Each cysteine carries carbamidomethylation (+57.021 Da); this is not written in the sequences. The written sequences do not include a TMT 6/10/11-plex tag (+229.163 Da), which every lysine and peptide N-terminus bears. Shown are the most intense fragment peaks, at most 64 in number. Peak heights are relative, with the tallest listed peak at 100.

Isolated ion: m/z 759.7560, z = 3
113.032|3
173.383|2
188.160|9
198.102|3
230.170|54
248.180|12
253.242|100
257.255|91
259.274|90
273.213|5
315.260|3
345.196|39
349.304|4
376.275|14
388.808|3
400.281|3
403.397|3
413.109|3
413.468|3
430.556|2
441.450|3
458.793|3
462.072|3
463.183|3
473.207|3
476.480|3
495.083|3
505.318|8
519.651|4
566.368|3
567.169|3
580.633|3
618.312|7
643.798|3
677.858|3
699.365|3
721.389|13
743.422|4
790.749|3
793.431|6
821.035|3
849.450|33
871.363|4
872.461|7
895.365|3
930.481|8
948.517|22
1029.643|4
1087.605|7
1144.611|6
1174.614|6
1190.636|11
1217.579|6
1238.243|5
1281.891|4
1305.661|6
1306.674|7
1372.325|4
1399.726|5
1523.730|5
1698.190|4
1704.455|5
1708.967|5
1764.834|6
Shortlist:
- N(deam)GNKVDEIVGASEEK, very high
Theoretical neutral mass: 2276.2468 Da; Share of listed intensity explained: 31%; Bonds covered: 9 of 14; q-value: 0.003; Measured neutral mass: 2276.246 Da
Fragment annotation: {"376.275": "y1", "505.318": "y2", "721.389": "y4", "849.450": "y6", "948.517": "y7", "1190.636": "y9", "1305.661": "y10", "345.196": "b1", "1087.605": "b6", "743.422": "b10^2", "230.170": "whole tag", "1306.674": "y10 M+1"}

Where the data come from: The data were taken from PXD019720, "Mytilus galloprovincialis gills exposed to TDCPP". Material from Mytilus galloprovincialis was analysed. Sample details: run type: fraction series; material: gills; mixed conditions: control, solvent control (acetone) and TDCPP 10 µg/L at 7 and 28 days; extract: high pH reversed-phase peptide fraction; fraction: fraction 4. Proteolytic enzyme: trypsin. Note that the instrument was LTQ Orbitrap Elite.